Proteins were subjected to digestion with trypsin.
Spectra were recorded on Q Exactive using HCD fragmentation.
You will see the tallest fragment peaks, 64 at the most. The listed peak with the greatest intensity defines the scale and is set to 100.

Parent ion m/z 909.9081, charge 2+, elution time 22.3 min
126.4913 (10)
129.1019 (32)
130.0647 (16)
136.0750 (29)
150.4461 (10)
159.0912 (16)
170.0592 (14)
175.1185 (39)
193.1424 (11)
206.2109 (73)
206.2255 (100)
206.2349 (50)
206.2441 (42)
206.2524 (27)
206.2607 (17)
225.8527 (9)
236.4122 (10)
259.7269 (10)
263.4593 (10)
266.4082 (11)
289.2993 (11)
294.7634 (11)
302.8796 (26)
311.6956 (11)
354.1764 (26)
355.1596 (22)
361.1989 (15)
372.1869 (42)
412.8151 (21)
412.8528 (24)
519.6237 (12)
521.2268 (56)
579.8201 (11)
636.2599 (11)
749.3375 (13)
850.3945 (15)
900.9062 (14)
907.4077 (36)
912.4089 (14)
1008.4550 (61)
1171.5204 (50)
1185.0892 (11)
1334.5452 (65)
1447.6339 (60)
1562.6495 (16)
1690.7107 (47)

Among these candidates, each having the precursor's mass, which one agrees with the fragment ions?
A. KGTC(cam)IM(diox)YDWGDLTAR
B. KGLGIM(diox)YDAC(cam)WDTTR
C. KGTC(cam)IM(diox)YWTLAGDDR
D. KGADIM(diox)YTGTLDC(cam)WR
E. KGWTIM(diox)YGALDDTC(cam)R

Candidate D. b and y ions with a match: 2 for A, 2 for B, 2 for C, 15 for D and 4 for E.

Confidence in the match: good
Annotation: [(136.0750, "immonium Y"), (159.0912, "immonium W"), (175.1185, "y1"), (354.1764, "b4-H2O"), (355.1596, "b4-NH3"), (361.1989, "y2"), (372.1869, "b4"), (521.2268, "y3"), (636.2599, "y4"), (749.3375, "y5"), (850.3945, "y6"), (900.9062, "parent-H2O(2+)"), (907.4077, "y7"), (912.4089, "b8"), (1008.4550, "y8"), (1171.5204, "y9"), (1334.5452, "y10"), (1447.6339, "y11"), (1562.6495, "y12"), (1690.7107, "y14")]